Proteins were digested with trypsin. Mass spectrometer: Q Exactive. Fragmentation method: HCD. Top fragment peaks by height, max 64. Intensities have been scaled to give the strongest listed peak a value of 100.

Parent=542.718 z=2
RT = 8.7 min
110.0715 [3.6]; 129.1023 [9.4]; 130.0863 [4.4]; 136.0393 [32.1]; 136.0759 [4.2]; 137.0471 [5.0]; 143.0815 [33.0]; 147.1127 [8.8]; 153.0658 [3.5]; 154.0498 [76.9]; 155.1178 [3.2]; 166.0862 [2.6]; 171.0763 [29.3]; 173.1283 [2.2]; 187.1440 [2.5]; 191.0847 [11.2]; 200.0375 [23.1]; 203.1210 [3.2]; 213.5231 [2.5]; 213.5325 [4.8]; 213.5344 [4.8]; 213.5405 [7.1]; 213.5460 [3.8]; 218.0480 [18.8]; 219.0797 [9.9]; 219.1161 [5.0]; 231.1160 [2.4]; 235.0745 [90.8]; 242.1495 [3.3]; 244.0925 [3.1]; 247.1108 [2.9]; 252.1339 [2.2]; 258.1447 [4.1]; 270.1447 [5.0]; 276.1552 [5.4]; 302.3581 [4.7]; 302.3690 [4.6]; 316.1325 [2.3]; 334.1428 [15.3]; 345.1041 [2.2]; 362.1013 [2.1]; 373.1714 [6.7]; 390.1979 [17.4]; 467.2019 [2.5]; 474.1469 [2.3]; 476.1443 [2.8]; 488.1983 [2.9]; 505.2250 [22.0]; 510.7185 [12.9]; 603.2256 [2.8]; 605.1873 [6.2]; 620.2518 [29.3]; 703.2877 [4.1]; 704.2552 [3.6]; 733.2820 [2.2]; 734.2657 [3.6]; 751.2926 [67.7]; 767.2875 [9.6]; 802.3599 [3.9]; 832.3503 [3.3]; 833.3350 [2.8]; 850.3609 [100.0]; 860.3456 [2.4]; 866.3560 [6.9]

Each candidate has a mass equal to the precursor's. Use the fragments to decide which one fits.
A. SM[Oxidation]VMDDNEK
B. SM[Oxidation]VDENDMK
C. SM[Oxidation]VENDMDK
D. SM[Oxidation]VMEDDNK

Choose A, SM[Oxidation]VMDDNEK. Matches among the b and y ions: 9 for A, 5 for B, 5 for C and 6 for D.

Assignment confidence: secure
Marked peaks:
y1 147.11
y2 276.16
y3 390.20
y4 505.23
y5 620.25
y6 751.29
y7 850.36
b2 235.07
b3 334.14
y1-H2O 129.10
y1-NH3 130.09
y2-H2O 258.14
y3-NH3 373.17
y4-NH3 488.20
y5-NH3 603.23
y6-H2O 733.28
y6-NH3 734.27
y7-H2O 832.35
y7-NH3 833.34
b2-CH4SO 171.08
b3-CH4SO 270.14
b3-H2O 316.13
precursor-CH4SO^2+ 510.72
VM-CO internal 203.12
M[Oxidation]V-CO internal 219.12
VM internal 231.12
NE internal 244.09
M[Oxidation]V internal 247.11
DDN internal 345.10
MDD internal 362.10
DDNE internal 474.15
MDDN internal 476.14